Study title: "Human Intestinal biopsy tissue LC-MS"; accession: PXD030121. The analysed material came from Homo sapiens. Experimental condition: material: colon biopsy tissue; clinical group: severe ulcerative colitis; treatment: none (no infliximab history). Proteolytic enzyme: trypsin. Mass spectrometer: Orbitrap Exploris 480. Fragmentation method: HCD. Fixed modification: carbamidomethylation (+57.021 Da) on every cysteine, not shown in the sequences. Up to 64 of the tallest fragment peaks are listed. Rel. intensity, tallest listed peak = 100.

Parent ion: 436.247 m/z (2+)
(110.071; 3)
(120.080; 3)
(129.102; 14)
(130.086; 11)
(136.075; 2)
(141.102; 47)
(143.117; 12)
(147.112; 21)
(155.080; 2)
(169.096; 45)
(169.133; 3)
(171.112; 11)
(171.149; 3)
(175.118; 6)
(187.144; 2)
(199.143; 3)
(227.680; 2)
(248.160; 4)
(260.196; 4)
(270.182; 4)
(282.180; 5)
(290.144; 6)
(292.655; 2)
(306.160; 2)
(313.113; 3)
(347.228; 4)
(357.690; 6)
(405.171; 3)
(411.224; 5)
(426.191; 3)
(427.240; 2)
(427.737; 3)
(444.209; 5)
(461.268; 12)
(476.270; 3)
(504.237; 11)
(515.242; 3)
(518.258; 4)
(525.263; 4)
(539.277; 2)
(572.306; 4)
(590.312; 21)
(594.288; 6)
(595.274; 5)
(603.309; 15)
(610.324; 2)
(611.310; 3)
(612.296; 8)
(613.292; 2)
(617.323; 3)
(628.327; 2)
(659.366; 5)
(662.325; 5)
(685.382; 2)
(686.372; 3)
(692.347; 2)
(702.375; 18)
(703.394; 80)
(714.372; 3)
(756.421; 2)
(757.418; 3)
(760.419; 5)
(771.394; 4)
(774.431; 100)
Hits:
  PALENSLK [0.99]
Chemical formula: C38H66N10O13; Theoretical neutral mass: 870.4811 Da; Backbone bonds with an ion: 7 of 7; Protein: Aldo-keto reductase family 1 member C3 (AKR1C3, P42330); Protein positions: 97-104; Protein's organism: Homo sapiens; Neutral mass: 870.479 Da; Order taken from the database: none
Annotated peaks: {"y1-H2O": 129.102, "y1-NH3": 130.086, "a2": 141.102, "y1": 147.112, "b2": 169.096, "y2": 260.196, "b3": 282.180, "y3": 347.228, "b4": 411.224, "prec-H2O(2+)": 427.240, "prec-NH3(2+)": 427.737, "int(LENS)": 444.209, "y4": 461.268, "b5": 525.263, "y5-H2O": 572.306, "y5": 590.312, "b6-H2O": 594.288, "b6-NH3": 595.274, "b6": 612.296, "y6-H2O": 685.382, "y6-NH3": 686.372, "y6": 703.394, "y7-H2O": 756.421, "y7": 774.431}